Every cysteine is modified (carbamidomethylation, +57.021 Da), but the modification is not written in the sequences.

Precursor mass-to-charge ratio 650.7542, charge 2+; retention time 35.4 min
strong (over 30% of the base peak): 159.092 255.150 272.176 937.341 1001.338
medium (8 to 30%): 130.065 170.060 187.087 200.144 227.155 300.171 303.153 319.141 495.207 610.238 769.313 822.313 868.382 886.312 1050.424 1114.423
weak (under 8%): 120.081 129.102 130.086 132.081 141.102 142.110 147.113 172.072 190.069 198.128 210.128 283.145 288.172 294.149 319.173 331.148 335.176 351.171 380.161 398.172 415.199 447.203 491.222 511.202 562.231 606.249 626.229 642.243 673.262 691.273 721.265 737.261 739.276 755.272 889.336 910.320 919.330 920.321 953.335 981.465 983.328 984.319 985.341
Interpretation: WIDMEDCGM(ox)K
Confidence: medium, 75%
Not ruled out: WIDM(ox)EDCGMK [very low, 25%]
Precursor neutral mass: 1299.494 Da
Peak annotations for the first candidate: 129.10 y1-H2O, 130.09 y1-NH3, 147.11 y1, 159.09 imm(W), 272.18 a2, 294.15 y2, 300.17 b2, 351.17 y3, 415.20 b3, 447.20 y4-CH4SO, 511.20 y4, 562.23 y5-CH4SO, 626.23 y5, 642.24 prec-NH3^2, 691.27 y6-CH4SO, 737.26 y6-H2O, 755.27 y6, 822.31 y7-CH4SO, 886.31 y7, 937.34 y8-CH4SO, 983.33 y8-H2O, 984.32 y8-NH3, 1001.34 y8, 1050.42 y9-CH4SO, 1114.42 y9

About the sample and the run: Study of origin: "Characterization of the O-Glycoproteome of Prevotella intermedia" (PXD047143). Organism of origin: Prevotella intermedia ATCC 25611 = DSM 20706. The sample: strain: ATCC 25611. Proteolytic enzyme: trypsin. Spectra were acquired on Orbitrap Fusion Lumos.